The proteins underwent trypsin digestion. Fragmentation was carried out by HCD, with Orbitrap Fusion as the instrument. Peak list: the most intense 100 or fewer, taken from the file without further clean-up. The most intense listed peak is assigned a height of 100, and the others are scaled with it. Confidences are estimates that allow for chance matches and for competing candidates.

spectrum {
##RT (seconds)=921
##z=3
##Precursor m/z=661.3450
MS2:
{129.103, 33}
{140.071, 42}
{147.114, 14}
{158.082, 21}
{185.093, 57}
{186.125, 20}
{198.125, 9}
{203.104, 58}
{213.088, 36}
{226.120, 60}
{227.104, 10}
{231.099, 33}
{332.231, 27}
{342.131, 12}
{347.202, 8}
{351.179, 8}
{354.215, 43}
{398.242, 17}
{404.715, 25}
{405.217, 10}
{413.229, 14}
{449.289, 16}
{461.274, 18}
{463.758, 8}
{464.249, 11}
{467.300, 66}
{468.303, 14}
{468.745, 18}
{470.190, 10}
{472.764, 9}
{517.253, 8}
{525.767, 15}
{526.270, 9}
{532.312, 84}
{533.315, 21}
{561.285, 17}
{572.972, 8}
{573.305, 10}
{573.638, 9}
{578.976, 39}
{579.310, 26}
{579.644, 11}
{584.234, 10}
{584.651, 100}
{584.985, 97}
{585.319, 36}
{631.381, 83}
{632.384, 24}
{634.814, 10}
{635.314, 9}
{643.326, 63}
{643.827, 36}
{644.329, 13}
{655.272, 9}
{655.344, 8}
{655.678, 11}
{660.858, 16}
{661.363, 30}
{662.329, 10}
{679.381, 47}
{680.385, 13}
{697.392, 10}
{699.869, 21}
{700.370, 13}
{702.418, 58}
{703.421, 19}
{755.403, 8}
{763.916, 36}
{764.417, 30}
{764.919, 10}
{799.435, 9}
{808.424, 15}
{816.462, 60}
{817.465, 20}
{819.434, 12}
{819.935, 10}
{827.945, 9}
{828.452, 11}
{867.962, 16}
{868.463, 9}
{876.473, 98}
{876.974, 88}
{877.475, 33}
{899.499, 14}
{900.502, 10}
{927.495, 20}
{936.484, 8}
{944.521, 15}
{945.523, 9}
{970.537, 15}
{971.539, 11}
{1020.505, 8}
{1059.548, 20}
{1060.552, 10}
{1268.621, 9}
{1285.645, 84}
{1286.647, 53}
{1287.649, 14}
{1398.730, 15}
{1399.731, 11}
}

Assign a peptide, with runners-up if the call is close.
* ETPQKLPEDQNAVAEGKK (high, 99%)

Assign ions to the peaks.
y1: 147.114
y3: 332.231
y4: 461.274
y5: 532.312
y6: 631.381
y7: 702.418
y8: 816.462
y9: 944.521
y9^2+: 472.764
y10: 1059.548
y12: 1285.645
y12^2+: 643.326
y13: 1398.730
y13^2+: 699.869
y14^2+: 763.916
y15^2+: 827.945
y16^2+: 876.473
y16^3+: 584.651
b2: 231.099
b6: 697.392
y1-H2O: 129.103
y8-NH3: 799.435
y9-NH3: 927.495
y9-H2O^2+: 463.758
y9-NH3^2+: 464.249
y12-NH3: 1268.621
y12-NH3^2+: 634.814
y14-NH3^2+: 755.403
y15-NH3^2+: 819.434
y16-NH3^2+: 867.962
b2-H2O: 213.088
b6-H2O: 679.381
b9-H2O: 1020.505
a2: 203.104
prec-H2O^3+: 655.344
prec-NH3^3+: 655.678
int. GK: 186.125
int. PQ-CO: 198.125
int. PQ: 226.120
int. PE: 227.104
int. PED: 342.131
int. PQK: 354.215
int. PQKL: 467.300
int. PEDQ: 470.190
int. PEDQN: 584.234
int. PEDQNA: 655.272
int. PQKL iso1: 468.303
y5 iso1: 533.315
y16^3+ iso1: 584.985
y16^3+ iso2: 585.319
y6 iso1: 632.384
y12-NH3^2+ iso1: 635.314
y12^2+ iso1: 643.827
y12^2+ iso2: 644.329
b6-H2O iso1: 680.385
y13^2+ iso1: 700.370
y7 iso1: 703.421
y14^2+ iso1: 764.417
y14^2+ iso2: 764.919
y8 iso1: 817.465
y15-NH3^2+ iso1: 819.935
y15^2+ iso1: 828.452
y16-NH3^2+ iso1: 868.463
y16^2+ iso1: 876.974
y16^2+ iso2: 877.475
y9 iso1: 945.523
y10 iso1: 1060.552
y12 iso1: 1286.647
y12 iso2: 1287.649
y13 iso1: 1399.731